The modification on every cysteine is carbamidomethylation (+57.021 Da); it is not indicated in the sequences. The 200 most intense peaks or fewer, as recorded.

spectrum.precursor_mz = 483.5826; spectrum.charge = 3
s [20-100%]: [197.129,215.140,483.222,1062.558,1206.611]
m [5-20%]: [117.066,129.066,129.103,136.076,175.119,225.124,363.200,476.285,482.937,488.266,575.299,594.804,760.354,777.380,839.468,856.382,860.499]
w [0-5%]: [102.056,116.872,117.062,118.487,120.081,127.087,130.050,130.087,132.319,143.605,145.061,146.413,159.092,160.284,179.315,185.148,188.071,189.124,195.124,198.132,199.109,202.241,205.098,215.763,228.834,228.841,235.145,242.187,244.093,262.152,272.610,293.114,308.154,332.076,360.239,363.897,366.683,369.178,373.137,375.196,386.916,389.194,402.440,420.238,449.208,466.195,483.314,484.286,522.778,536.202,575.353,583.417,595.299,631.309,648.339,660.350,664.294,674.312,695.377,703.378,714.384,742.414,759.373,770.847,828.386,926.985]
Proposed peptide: EIGSSDREVLTSR
Confidence: 99%
Elemental formula: C58H101N19O24; Calculated mass: 1447.7267 Da; Error: -0.5 ppm; Explained intensity: 54%; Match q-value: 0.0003; Protein: Polyribonucleotide nucleotidyltransferase 1, mitochondrial (Pnpt1, Q8K1R3); Position in protein: 120-132; Taxon: Mus musculus; Residues the ladder does not order: R7-E8
Annotated peaks:
102.056	a1
117.066	internal GS-CO
145.061	internal GS
175.119	y1
215.140	a2
225.124	b2-H2O
262.152	y2
363.200	y3
369.178	b4-H2O
476.285	y4
488.266	y8^2
522.778	y9-H2O^2
575.299	y10^2
575.353	y5
594.804	y11-H2O^2
660.350	y12^2
856.382	b8-H2O
860.499	y7
1062.558	y9
1206.611	y11

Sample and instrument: The specimen is from Mus musculus. Proteins were proteolysed with trypsin. Measurements were performed with Q Exactive HF as the instrument. These are deconvoluted peaks, so an ion of higher charge, the precursor included, can appear at its 1+ m/z.